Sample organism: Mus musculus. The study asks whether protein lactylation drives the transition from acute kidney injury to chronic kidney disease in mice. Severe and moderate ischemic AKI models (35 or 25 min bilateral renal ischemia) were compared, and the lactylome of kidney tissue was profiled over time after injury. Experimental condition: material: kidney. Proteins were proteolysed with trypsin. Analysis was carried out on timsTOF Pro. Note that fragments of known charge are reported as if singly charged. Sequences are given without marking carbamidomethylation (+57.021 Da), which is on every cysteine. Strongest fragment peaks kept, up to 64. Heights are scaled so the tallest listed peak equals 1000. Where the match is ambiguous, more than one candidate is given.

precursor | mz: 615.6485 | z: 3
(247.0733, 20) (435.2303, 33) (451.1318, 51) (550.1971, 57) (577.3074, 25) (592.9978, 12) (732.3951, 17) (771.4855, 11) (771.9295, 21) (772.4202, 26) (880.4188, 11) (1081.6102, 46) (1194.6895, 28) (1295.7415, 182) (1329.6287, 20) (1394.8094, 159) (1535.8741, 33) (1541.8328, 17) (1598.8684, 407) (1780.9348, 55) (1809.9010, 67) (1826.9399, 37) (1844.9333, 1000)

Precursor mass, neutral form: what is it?
With 1.00728 as the proton mass, (m/z − 1.00728) × 3 = 1843.924 Da.

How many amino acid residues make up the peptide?
It contains 17 residues.

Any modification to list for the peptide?
Yes, the peptide is modified: oxidation on M4.

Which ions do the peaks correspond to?
247.0733  b2
435.2303  y8 2+
451.1318  b4
550.1971  b5
577.3074  y16 3+
732.3951  y7
1081.6102  y10
1194.6895  y11
1295.7415  y12
1394.8094  y13
1541.8328  y14
1598.8684  y15
1844.9333  parent

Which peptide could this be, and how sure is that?
  DMGM(ox)VTILVHNTASALR [high]
  DM(ox)GMVTILVHNTASALR [very low]
These differ only in where the modification sits.